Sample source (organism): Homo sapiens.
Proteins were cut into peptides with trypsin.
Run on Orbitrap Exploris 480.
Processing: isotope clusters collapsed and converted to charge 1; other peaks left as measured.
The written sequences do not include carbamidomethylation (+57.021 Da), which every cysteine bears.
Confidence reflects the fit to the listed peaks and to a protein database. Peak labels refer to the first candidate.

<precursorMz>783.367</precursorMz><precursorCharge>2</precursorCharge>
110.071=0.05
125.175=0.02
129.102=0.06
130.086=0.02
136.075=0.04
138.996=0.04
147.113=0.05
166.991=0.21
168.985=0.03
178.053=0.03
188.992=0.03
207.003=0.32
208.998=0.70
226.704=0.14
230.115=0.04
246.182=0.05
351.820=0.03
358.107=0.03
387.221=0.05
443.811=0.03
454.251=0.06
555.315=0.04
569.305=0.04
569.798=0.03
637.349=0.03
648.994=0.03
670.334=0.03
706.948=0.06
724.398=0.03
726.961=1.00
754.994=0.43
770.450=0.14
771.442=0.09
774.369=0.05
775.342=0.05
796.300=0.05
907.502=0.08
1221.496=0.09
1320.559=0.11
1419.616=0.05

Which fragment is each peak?
mz,ion
110.071,imm H
129.102,y(1)-H2O
130.086,y(1)-NH3
147.113,y(1)
246.182,y(2)
358.107,b(3)
454.251,y(8) 2+
569.305,y(10) 2+
670.334,y(12) 2+
770.450,y(7)
774.369,parent-H2O 2+
796.300,b(7)
907.502,y(8)
1221.496,b(11)
1320.559,b(12)
1419.616,b(13)

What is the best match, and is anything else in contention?
(-17.03)-QDMATEHPQAEVVK (99%)